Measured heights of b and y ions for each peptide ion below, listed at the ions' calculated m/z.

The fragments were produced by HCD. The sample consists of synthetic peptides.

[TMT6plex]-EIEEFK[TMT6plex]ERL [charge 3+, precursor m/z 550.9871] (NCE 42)
132.102	91	y1
288.203	409	y2
359.213	999	b1
417.246	91	y3
461.290	318	y5²⁺
472.297	726	b2
525.811	227	y6²⁺
590.332	454	y7²⁺
601.339	863	b3
617.858	590	b6²⁺
646.874	318	y8²⁺
682.379	726	b7²⁺
730.382	863	b4
877.450	182	b5
1179.657	136	y7

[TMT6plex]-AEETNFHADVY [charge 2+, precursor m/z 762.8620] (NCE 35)
182.081	30	y1
281.150	30	y2
301.207	110	b1
430.250	140	b2
529.759	440	b7²⁺
559.292	220	b3
565.277	190	b8²⁺
604.273	40	y5
622.791	999	b9²⁺
660.340	200	b4
672.325	30	b10²⁺
774.383	899	b5
921.452	709	b6

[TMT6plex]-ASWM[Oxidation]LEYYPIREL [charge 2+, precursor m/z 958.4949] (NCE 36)
301.207	999	b1
388.239	929	b2
417.246	200	y3
530.330	60	y4
574.319	509	b3
627.382	589	y5
721.354	210	b4
790.446	280	y6
828.426	30	b11²⁺
834.438	100	b5
892.948	20	b12²⁺
953.509	689	y7
963.481	240	b6
1082.552	240	y8
1126.544	120	b7
1195.636	290	y9
1289.607	80	b8
1342.671	30	y10

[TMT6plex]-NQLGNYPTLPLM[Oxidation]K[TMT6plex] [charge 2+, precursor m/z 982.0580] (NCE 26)
344.213	150	b1
376.276	300	y1
472.272	320	b2
523.311	110	y2
585.356	390	b3
636.395	10	y3
642.377	150	b4
733.448	859	y4
756.420	410	b5
846.532	90	y5
919.484	999	b6
947.580	40	y6
1016.536	30	b7
1044.632	729	y7
1117.584	190	b8
1207.696	130	y8
1230.668	629	b9
1321.739	60	y9
1378.760	210	y10
1440.805	90	b11
1491.844	90	y11
1587.840	40	b12
1619.903	40	y12

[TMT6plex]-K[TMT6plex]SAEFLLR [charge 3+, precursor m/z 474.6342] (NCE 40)
175.119	739	y1
288.203	50	y2
294.218	60	b1²⁺
337.734	80	b2²⁺
373.252	140	b3²⁺
401.287	40	y3
437.774	999	b4²⁺
511.308	879	b5²⁺
548.355	150	y4
567.850	310	b6²⁺
624.392	90	b7²⁺
677.398	40	y5
748.435	40	y6
835.467	100	y7
874.540	40	b4
1021.608	30	b5

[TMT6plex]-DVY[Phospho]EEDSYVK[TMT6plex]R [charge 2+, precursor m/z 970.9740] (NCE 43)
175.119	350	y1
345.197	999	b1
441.274	100	y5²⁺
444.266	300	b2
498.787	10	y6²⁺
532.377	110	y2
563.309	20	y7²⁺
631.445	50	y3
687.295	100	b3
794.509	60	y4
798.879	30	y10²⁺
816.338	90	b4
881.541	430	y5
883.918	20	b10²⁺
945.380	40	b5
996.568	50	y6
1060.407	100	b6
1125.610	30	y7
1147.439	20	b7
1254.653	20	y8
1596.751	10	y10

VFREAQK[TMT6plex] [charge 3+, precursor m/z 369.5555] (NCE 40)
202.126	10	b3²⁺
247.144	30	b2
376.276	999	y1
403.245	140	b3
430.761	130	y5²⁺
504.295	300	y6²⁺
532.288	120	b4
575.371	190	y3
603.325	30	b5
704.414	230	y4

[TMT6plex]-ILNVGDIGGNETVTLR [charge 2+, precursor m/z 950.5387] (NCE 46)
175.119	679	y1
288.203	130	y2
343.254	999	b1
389.251	100	y3
456.338	490	b2
488.319	80	y4
570.381	669	b3
589.367	190	y5
669.450	130	b4
718.409	40	y6
726.471	80	b5
832.452	10	y7
841.498	609	b6
889.474	30	y8
946.495	70	y9
954.582	70	b7
1011.604	50	b8
1059.579	280	y10
1068.625	30	b9
1174.606	20	y11
1182.668	20	b10
1231.628	40	y12
1311.711	10	b11
1444.739	30	y14
1557.823	20	y15

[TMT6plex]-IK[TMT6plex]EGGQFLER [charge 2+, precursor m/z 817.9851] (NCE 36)
175.119	889	y1
304.162	60	y2
343.254	190	b1
536.332	519	b6²⁺
564.314	70	y4
609.866	579	b7²⁺
646.862	150	y9²⁺
666.408	360	b8²⁺
700.512	200	b2
730.929	370	b9²⁺
806.416	739	y7
829.555	300	b3
935.458	270	y8
1071.656	290	b6
1218.725	270	b7
1292.716	490	y9
1331.809	180	b8
1460.851	999	b9

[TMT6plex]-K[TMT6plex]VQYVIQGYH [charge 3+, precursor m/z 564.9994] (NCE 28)
156.077	999	y1
294.218	30	b1²⁺
319.140	80	y2
343.752	30	b2²⁺
376.162	80	y3
407.781	110	b3²⁺
489.313	180	b4²⁺
504.220	20	y4
538.847	470	b5²⁺
587.428	20	b1
595.389	340	b6²⁺
617.304	30	y5
659.418	280	b7²⁺
687.929	649	b8²⁺
769.461	240	b9²⁺
814.555	10	b3
879.436	20	y7
977.618	20	b4
1076.687	30	b5
1189.771	30	b6

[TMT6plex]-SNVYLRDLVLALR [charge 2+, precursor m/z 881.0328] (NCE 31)
175.119	999	y1
684.477	999	y6
793.977	333	b12²⁺
1077.589	333	b7